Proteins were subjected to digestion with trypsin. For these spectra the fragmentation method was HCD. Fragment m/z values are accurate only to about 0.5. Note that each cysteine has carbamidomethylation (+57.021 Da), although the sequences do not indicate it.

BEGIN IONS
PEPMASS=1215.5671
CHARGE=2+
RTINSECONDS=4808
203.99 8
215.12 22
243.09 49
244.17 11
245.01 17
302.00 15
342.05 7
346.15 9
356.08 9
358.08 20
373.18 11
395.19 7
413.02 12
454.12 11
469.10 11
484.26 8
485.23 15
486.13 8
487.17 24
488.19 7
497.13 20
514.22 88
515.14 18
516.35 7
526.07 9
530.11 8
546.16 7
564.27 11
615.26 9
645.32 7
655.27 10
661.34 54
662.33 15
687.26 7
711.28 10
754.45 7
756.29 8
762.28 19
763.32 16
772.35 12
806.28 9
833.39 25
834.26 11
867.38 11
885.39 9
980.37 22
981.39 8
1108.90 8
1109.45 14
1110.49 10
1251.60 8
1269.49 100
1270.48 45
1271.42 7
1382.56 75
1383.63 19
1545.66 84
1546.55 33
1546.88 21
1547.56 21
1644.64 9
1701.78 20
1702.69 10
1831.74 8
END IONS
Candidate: LELEDEGVYICEFATFPAGNR
P(correct): 0.99
Mods: only the fixed ones
Elemental formula: C108H160N26O36S
Calculated mass: 2429.1209 Da
Mass error: -0.5 ppm
Matched intensity: 70%
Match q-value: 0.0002
Residues whose order the peaks leave open: L1-E2, D5-E6, P17-A18, G19-R21
Annotation:
a2 215.12
b2 243.09
y3 346.15
b3 356.08
b4 485.23
y5-NH3 497.13
y5 514.22
y5 isotope 515.14
y10-H2O²⁺ 546.16
y6 661.34
y6 isotope 662.33
b6-H2O 711.28
y7 762.28
y8 833.39
y8 isotope 834.26
b8-H2O 867.38
b8 885.39
y9 980.37
y9 isotope 981.39
y10 1109.45
y10 isotope 1110.49
y11-H2O 1251.60
y11 1269.49
y11 isotope 1270.48
y12 1382.56
y12 isotope 1383.63
y13 1545.66
y13 isotope 1546.55
y14 1644.64
y15 1701.78
y15 isotope 1702.69